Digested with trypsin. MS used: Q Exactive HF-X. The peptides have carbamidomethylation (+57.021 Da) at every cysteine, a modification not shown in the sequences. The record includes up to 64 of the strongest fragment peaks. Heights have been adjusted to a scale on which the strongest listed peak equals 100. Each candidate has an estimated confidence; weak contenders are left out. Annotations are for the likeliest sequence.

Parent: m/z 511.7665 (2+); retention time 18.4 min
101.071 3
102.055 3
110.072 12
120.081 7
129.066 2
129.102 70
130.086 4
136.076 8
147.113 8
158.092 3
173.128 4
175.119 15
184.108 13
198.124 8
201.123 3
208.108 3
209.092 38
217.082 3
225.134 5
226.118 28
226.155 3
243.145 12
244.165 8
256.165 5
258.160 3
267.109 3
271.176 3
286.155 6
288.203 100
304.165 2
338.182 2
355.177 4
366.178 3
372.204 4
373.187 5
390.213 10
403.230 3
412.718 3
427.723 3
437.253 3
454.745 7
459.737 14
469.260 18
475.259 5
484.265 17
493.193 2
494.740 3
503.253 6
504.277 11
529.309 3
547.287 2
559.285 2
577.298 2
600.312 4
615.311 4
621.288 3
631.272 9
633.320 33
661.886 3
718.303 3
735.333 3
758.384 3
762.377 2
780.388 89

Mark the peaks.
102.06,Imm-E
120.08,Imm-F
158.09,y1-NH3
175.12,y1
217.08,int(TD)
225.13,b2-H2O
226.12,b2-NH3
243.15,b2
271.18,y2-NH3
288.20,y2
372.20,b3-H2O
373.19,b3-NH3
390.21,b3
403.23,y3
454.75,y7++
493.19,int(FETD)
503.25,p-NH3++
504.28,y4
615.31,y5-H2O
633.32,y5
718.30,b6-NH3
735.33,b6
762.38,y6-H2O
780.39,y6

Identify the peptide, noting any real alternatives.
NKFETDLR - 99%

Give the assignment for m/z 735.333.
The peak at m/z 735.333 is b6: the first 6 residues (NKFETD), charge 1+.

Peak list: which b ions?
b2, b3 and b6.

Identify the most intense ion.
That's y2 at m/z 288.203, in other words the last 2 residues (LR), charge 1+.

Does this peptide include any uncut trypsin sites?
missed=1; after K2.